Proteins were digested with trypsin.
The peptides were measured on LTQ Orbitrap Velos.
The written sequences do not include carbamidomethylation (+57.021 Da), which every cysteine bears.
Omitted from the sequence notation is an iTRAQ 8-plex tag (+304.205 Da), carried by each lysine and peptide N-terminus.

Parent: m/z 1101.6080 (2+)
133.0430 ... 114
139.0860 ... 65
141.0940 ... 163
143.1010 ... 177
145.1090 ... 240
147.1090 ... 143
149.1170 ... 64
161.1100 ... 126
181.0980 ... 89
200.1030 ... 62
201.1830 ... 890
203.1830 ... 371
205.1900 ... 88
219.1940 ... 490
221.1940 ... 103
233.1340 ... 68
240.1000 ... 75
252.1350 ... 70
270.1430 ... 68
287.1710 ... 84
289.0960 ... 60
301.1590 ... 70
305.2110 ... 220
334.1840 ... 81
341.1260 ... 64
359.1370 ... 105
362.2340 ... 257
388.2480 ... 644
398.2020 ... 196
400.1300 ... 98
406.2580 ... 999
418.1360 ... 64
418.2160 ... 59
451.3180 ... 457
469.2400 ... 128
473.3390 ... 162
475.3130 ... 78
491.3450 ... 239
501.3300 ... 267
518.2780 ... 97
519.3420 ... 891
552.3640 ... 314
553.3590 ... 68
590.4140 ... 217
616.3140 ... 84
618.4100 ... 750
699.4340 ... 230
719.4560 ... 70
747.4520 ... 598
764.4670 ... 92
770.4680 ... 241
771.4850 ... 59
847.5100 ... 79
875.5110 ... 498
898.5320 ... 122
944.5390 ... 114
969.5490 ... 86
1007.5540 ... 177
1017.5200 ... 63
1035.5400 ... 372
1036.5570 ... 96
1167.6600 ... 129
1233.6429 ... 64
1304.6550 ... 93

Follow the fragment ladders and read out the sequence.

The neutral mass of the precursor (m/z 1101.6080, 2+) is 2201.201 Da.

y series, read from the C-terminus, starting from water plus a proton (19.018):
y1 451.3180: +432.3002 = K(+304.21)
y2 552.3640: +101.0460 = T
y3 699.4340: +147.0700 = F
y4 770.4680: +71.0340 = A
y5 898.5320: +128.0640 = Q
y? 1167.6600: +269.1280 = residues left unassigned
Beyond the last y ion, up to the whole peptide (MH+): 1034.55 = residues left unassigned

b series, N-terminal residue first, counted from a proton (1.007):
b1 406.2580: +405.2507 = T with the terminal +304.21
b2 519.3420: +113.0840 = L/I
b3 618.4100: +99.0680 = V
b4 747.4520: +129.0420 = E
b5 875.5110: +128.0590 = Q
b6 1035.5400: +160.0290 = C(+57.02)
b8 1233.6429: +198.1029 = tentatively P + T, order unknown

From b 1233.6429, y 898.5320 and the neutral mass: 71.04 = A

Combined: TLVEQC<198.1029>AQAFTK. These steps give only the mass of each gap. L = Leu or Ile.

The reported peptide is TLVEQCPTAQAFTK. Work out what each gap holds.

PT weighs 198.100, for the gap of 198.1029.
Peptide mass: 2201.198 Da (calculated).

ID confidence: 99%
Interpreted peaks:
406.2580 → b1
519.3420 → b2
618.4100 → b3
747.4520 → b4
875.5110 → b5
451.3180 → y1
1035.5400 → b6
552.3640 → y2
501.3300 → b2-H2O
770.4680 → y4
491.3450 → a2
699.4340 → y3
305.2110 → tag ion
590.4140 → a3
398.2020 → int(PTAQ)
1167.6600 → y8
469.2400 → int(PTAQA)
898.5320 → y5
133.0430 → imm(C(cam))
359.1370 → int(CPT)
400.1300 → int(EQC-H2O)
847.5100 → a5
719.4560 → a4
252.1350 → int(PTA-H2O)
270.1430 → int(PTA)
341.1260 → int(CPT-H2O)
418.1360 → int(EQC)
1233.6429 → b8
1017.5200 → b6-H2O
200.1030 → int(AQ)
289.0960 → int(QC)